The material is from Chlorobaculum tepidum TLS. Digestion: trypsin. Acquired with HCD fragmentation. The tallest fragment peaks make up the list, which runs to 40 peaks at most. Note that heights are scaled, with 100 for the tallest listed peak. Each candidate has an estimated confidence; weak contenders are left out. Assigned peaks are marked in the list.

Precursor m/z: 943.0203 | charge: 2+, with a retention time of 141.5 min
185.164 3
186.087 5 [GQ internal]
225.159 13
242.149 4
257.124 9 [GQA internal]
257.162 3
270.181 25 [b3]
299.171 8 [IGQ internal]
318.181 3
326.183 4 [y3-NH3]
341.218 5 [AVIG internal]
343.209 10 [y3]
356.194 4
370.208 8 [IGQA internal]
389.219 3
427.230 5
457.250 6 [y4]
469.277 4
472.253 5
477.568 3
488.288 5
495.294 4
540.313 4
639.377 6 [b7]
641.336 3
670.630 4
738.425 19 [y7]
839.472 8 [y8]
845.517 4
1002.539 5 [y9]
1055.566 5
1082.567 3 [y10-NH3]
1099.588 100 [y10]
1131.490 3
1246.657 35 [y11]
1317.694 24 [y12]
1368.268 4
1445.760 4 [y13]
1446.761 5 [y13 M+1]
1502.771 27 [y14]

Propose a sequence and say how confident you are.
VAVIGQAFPYTPIANPAR
ID confidence: high

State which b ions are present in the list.
b3 and b7.

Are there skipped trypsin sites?
Count: 0.